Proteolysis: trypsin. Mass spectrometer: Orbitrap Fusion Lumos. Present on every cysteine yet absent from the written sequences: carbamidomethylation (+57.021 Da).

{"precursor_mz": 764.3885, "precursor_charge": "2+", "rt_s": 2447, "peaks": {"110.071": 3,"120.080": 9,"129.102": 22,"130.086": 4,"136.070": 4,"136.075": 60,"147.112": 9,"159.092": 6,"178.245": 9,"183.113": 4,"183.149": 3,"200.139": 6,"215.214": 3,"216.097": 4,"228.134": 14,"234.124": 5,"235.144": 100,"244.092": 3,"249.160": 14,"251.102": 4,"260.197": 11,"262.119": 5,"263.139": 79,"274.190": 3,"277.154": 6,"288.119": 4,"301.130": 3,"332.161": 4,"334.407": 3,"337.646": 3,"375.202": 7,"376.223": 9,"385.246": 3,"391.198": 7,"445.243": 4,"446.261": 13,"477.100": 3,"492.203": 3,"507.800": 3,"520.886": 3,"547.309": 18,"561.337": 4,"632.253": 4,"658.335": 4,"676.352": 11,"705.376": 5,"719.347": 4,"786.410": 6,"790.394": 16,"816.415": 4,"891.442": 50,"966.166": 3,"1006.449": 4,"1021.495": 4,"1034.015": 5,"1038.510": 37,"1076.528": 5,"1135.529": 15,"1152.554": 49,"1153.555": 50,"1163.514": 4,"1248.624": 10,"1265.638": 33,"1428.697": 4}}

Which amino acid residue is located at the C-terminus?
K, lysine.

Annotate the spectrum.
147.11 [y1 +K]; 260.20 [y2 +I]; 446.26 [y4 +GE]; 547.31 [y5 +T]; 676.35 [y6 +E]; 790.39 [y7 +N]; 891.44 [y8 +T]; 1038.51 [y9 +F]; 1152.55 [y10 +N]; 1265.64 [y11 +L]; 1428.70 [y12 +Y]; 263.14 [b2 +VY]; 376.22 [b3 +L]; 129.10 [y1-H2O]; 130.09 [y1-NH3]; 658.34 [y6-H2O]; 1135.53 [y10-NH3]; 235.14 [a2]; 200.14 [int. LN-CO]; 216.10 [int. TN]; 228.13 [int. LN]; 234.12 [int. NF-CO]; 244.09 [int. NE]; 249.16 [int. YL-CO]; 262.12 [int. NF]; 277.15 [int. YL]; 288.12 [int. ETG]; 375.20 [int. LNF]; 391.20 [int. YLN]; 120.08 [immonium F]; 136.08 [immonium Y]; 1153.56 [y10 iso1]

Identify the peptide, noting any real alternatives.
- VYLNFTNETGEIK - near certain